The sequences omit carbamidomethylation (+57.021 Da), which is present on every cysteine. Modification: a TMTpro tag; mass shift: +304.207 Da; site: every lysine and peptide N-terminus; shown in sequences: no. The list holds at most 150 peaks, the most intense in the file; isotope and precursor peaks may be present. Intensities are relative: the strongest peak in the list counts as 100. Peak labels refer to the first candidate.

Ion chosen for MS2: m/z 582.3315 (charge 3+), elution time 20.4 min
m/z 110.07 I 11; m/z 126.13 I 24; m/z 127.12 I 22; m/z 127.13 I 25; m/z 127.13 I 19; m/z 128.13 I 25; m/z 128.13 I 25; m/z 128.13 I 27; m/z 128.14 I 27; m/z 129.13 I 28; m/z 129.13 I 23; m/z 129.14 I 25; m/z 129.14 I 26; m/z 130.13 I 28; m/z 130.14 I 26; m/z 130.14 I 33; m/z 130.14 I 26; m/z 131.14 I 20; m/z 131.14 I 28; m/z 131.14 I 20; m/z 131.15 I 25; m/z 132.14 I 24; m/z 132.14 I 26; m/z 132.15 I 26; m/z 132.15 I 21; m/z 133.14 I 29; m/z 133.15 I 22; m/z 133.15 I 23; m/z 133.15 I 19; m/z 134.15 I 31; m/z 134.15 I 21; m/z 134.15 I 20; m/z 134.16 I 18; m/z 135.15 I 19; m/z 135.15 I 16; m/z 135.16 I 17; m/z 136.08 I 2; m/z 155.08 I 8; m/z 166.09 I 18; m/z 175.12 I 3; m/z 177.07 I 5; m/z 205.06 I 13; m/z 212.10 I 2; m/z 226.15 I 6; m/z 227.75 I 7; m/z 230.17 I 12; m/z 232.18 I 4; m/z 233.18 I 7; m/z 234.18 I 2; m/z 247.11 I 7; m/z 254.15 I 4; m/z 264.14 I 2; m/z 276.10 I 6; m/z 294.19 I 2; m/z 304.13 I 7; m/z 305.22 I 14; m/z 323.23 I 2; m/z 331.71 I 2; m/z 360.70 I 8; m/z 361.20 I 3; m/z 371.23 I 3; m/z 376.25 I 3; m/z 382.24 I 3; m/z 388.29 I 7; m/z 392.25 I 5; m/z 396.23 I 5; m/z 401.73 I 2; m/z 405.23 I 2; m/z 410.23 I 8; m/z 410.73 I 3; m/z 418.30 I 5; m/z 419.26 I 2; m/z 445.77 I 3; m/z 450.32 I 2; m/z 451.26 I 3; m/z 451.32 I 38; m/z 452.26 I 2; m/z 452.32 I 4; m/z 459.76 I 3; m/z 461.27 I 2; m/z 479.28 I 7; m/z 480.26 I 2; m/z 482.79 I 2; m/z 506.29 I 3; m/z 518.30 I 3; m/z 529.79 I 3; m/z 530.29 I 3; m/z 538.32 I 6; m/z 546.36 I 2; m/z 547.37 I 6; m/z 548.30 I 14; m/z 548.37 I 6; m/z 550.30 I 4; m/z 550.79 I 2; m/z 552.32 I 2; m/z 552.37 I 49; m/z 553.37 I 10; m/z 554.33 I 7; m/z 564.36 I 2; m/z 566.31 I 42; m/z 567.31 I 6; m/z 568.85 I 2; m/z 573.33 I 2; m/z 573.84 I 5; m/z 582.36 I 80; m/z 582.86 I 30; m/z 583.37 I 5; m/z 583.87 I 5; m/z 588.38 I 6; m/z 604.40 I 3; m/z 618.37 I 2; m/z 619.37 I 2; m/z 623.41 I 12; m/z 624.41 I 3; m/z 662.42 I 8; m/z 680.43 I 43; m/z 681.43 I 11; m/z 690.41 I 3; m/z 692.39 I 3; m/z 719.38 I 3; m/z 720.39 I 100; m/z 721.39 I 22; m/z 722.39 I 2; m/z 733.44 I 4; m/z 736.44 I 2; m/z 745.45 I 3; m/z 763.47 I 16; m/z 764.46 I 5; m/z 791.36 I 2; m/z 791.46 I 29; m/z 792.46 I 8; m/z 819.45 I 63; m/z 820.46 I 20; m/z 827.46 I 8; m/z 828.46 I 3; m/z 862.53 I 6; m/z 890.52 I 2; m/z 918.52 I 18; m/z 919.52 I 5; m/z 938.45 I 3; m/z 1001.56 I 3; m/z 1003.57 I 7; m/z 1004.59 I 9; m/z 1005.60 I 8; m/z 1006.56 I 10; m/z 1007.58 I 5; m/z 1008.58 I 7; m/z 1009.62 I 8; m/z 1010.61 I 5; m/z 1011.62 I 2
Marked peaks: 451.32 -> y1 +K | 552.37 -> y2 +T | 623.41 -> y3 +A | 680.43 -> y4 +G | 827.46 -> y5 +M[+15.9949] | 392.25 -> b1 +S | 479.28 -> b2 +S | 566.31 -> b3 +S | 720.39 -> b5 +PG | 819.45 -> b6 +V | 918.52 -> b7 +V | 662.42 -> y4-H2O | 331.71 -> y4-H2O^2+ | 763.47 -> y5-CH4SO | 405.23 -> y5-H2O^2+ | 862.53 -> y6-CH4SO | 1007.58 -> y7-H2O | 1008.58 -> y7-NH3 | 461.27 -> b2-H2O | 548.30 -> b3-H2O | 1001.56 -> b8-CH4SO | 538.32 -> a3 | 692.39 -> a5 | 791.46 -> a6 | 890.52 -> a7 | 155.08 -> internal PG | 177.07 -> internal M[+15.9949]G-CO | 205.06 -> internal M[+15.9949]G | 247.11 -> internal VM[+15.9949] | 254.15 -> internal PGV | 276.10 -> internal M[+15.9949]GA | 304.13 -> internal VM[+15.9949]G | 305.22 -> tag ion | 126.13 -> reporter | 127.12 -> reporter | 127.13 -> reporter | 127.13 -> reporter | 128.13 -> reporter | 128.13 -> reporter | 128.13 -> reporter | 128.14 -> reporter | 129.13 -> reporter | 129.13 -> reporter | 129.14 -> reporter | 129.14 -> reporter | 130.13 -> reporter | 130.14 -> reporter | 130.14 -> reporter | 130.14 -> reporter | 131.14 -> reporter | 131.14 -> reporter | 131.14 -> reporter | 131.15 -> reporter | 132.14 -> reporter | 132.14 -> reporter | 132.15 -> reporter | 132.15 -> reporter | 133.14 -> reporter | 133.15 -> reporter | 133.15 -> reporter | 133.15 -> reporter | 134.15 -> reporter | 134.15 -> reporter | 134.15 -> reporter | 134.16 -> reporter | 135.15 -> reporter | 135.15 -> reporter | 135.16 -> reporter | 452.32 -> y1 iso1 | 553.37 -> y2 iso1 | 567.31 -> b3 iso1 | 624.41 -> y3 iso1 | 681.43 -> y4 iso1 | 721.39 -> b5 iso1 | 722.39 -> b5 iso2 | 764.46 -> y5-CH4SO iso1 | 792.46 -> a6 iso1 | 820.46 -> b6 iso1 | 828.46 -> y5 iso1 | 919.52 -> b7 iso1
Top candidate: SSSPGVVM[+15.9949]GATK, firm
Modifications: oxidation on M8; Elemental formula: C62[13C]14H131N15[15N]4O24S; Mass error: +2.3 ppm; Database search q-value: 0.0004; Protein match: AP-4 complex subunit beta-1 (AP4B1, Q9Y6B7); Location: 246-257; Taxon: Homo sapiens; Observed mass: 1743.973 Da; Order not shown by the fragments: P4-G5

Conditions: The sample was prepared from Homo sapiens. Recorded for this sample: material: cells. Peptides were produced with trypsin as the protease. The spectra were recorded with HCD fragmentation.